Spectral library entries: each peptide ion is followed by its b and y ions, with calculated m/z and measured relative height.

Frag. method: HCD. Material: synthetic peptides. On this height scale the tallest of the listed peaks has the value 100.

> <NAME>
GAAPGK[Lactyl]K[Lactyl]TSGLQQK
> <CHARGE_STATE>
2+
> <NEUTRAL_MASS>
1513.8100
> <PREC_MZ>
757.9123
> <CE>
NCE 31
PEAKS
129.066 : 15 "b2"
147.113 : 18 "y1"
200.103 : 7 "b3"
275.171 : 8 "y2"
297.156 : 2 "b4"
354.177 : 1 "b5"
516.314 : 2 "y4"
554.293 : 3 "b6"
573.336 : 5 "y5"
581.327 : 3 "y9^2"
609.838 : 3 "y10^2"
658.364 : 100 "y11^2"
660.367 : 10 "y6"
693.883 : 14 "y12^2"
754.409 : 1 "b7"
761.415 : 12 "y7"
855.457 : 1 "b8"
961.531 : 14 "y8"
1112.595 : 1 "b11"
1161.647 : 2 "y9"
1218.669 : 6 "y10"
1240.653 : 1 "b12"
1315.722 : 9 "y11"
//

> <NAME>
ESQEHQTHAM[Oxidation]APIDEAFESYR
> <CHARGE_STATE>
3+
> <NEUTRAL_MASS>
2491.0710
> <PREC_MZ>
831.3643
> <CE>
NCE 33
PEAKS
175.119 : 22 "y1"
338.182 : 6 "y2"
425.214 : 8 "y3"
474.183 : 7 "b4"
489.207 : 23 "b8^2"
524.726 : 23 "b9^2"
554.257 : 8 "y4"
598.243 : 41 "b10^2"
613.788 : 25 "y10^2"
633.762 : 21 "b11^2"
701.325 : 33 "y5"
758.343 : 12 "y13^2"
772.362 : 29 "y6"
796.344 : 8 "b14^2"
826.872 : 8 "y14^2"
840.348 : 5 "b7"
901.405 : 44 "y7"
1009.955 : 8 "y17^2"
1016.432 : 74 "y8"
1129.516 : 29 "y9"
1226.569 : 100 "y10"
1266.517 : 8 "b11"
1297.606 : 33 "y11"
1515.678 : 11 "y13"
//

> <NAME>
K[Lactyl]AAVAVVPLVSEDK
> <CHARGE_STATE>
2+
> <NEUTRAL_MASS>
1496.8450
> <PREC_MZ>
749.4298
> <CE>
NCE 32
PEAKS
147.113 : 14 "y1"
262.140 : 8 "y2"
272.160 : 46 "b2"
343.198 : 100 "b3"
391.182 : 2 "y3"
442.266 : 16 "b4"
478.214 : 15 "y4"
493.282 : 1 "y9^2"
513.303 : 10 "b5"
577.283 : 12 "y5"
612.372 : 13 "b6"
690.367 : 3 "y6"
711.440 : 3 "b7"
787.420 : 65 "y7"
808.493 : 1 "b8"
886.488 : 24 "y8"
985.556 : 23 "y9"
1056.594 : 47 "y10"
1107.677 : 1 "b11"
1155.662 : 20 "y11"
1226.699 : 25 "y12"
1297.736 : 4 "y13"
//

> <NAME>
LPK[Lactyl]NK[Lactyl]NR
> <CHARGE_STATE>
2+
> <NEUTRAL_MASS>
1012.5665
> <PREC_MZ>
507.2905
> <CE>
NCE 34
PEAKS
175.119 : 4 "y1"
211.144 : 2 "b2"
289.162 : 3 "y2"
402.222 : 2 "y5^2"
411.260 : 4 "b3"
450.749 : 100 "y6^2"
489.278 : 4 "y3"
525.303 : 1 "b4"
603.321 : 26 "y4"
803.437 : 29 "y5"
839.462 : 1 "b6"
900.490 : 19 "y6"
//